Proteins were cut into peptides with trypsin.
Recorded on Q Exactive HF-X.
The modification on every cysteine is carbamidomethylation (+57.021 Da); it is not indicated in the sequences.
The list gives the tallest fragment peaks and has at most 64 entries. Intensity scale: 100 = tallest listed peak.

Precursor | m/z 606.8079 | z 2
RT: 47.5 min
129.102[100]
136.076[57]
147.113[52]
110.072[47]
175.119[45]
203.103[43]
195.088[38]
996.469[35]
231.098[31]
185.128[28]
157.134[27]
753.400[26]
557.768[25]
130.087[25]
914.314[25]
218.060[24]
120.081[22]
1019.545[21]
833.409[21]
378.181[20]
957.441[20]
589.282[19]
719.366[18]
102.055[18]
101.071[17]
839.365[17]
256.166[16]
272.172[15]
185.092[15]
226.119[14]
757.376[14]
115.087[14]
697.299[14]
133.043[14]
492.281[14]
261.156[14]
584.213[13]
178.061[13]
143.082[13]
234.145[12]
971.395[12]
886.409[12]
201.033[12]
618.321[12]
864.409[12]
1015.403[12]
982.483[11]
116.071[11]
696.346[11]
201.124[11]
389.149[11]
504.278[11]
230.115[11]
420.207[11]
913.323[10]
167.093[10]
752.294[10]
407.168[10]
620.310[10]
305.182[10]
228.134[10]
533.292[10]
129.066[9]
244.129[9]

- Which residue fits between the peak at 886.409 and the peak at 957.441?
  Gap 71.032: alanine (A), residue mass 71.037.

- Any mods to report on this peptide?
  The answer is no.

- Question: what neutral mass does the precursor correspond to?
  Result 1211.601 Da; calc: (m/z − 1.00728) × 2.

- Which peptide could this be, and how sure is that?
  * AAIAEHMDINK (high)

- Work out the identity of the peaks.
  immonium E = 102.055, immonium H = 110.072, a2 = 115.087, y1-H2O = 129.102, y1-NH3 = 130.087, b2 = 143.082, y1 = 147.113, y2-NH3 = 244.129, b3 = 256.166, y2 = 261.156, y5 = 620.310, y6 = 757.376, b8 = 839.365, y7 = 886.409, y8 = 957.441